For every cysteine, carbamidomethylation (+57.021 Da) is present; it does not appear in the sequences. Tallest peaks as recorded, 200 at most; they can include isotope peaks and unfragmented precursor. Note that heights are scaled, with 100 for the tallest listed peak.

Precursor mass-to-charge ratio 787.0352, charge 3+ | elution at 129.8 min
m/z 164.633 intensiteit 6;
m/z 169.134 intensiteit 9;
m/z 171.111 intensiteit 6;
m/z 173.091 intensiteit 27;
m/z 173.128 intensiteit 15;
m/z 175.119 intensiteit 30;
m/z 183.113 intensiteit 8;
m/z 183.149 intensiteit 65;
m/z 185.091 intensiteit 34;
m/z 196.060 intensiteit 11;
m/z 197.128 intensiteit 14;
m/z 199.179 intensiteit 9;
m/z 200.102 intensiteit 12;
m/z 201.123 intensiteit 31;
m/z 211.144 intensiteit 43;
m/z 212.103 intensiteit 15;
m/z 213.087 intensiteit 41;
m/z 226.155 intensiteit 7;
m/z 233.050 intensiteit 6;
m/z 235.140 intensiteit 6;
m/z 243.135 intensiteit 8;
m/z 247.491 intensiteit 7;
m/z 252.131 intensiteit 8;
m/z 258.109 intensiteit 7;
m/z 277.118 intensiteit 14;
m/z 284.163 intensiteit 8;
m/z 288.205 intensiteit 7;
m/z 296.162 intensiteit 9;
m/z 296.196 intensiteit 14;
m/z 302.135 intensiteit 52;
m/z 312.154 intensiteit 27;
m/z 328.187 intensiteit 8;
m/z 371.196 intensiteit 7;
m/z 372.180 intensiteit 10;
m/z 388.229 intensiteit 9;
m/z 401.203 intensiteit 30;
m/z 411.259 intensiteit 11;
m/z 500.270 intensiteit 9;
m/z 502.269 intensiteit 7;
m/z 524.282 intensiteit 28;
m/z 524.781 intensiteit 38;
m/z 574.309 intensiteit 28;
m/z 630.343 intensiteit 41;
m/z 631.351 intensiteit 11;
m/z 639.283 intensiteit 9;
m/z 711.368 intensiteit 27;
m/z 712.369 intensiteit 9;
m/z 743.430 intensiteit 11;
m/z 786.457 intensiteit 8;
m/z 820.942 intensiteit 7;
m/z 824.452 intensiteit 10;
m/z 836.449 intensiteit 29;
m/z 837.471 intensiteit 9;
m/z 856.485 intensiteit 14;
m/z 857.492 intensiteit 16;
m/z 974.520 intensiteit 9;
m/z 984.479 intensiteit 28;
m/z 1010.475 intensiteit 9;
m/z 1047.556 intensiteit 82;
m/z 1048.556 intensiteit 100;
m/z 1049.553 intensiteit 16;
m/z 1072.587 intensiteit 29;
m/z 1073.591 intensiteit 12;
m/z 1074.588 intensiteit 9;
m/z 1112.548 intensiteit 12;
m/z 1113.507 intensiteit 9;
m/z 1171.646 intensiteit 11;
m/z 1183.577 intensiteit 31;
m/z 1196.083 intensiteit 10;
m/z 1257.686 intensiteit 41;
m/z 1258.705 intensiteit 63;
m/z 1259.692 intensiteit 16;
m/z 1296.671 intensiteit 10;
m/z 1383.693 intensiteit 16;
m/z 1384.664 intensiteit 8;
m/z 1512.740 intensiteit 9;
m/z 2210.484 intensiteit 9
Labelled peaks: y1 at 175.119; y3 at 388.229; y4 at 574.309; y5 at 711.368; y6 at 824.452; y7 at 984.479; y8 at 1112.548; y9 at 1183.577; y10 at 1296.671; y11 at 1383.693; y12 at 1512.740; b2 at 213.087; b3 at 312.154; a2 at 185.091; a3 at 284.163; internal VSD at 302.135; internal ESLA at 401.203; y5 iso1 at 712.369
Top hit: DPVSDWFESLAQCLHWNVR [99%]
Modified residues: only the fixed ones | Chemical formula: C106H151N29O31S | Share of listed intensity explained: 28% | Backbone bonds with an ion: 13 of 18 | Protein: NAD kinase (NADK, O95544) | Stretches of unproven order: D1-P2, S4-F7, N17-V18

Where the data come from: The origin of the sample is Homo sapiens. Sample conditions: strain: VM-CUB-1; material: cultured cells; genotype: HDAC5 overexpression (lentiviral); health: urothelial carcinoma; medium: DMEM GlutaMAX with 10% fetal calf serum. Digestion was done with trypsin. MS2 spectra: HCD, acquired on Q Exactive.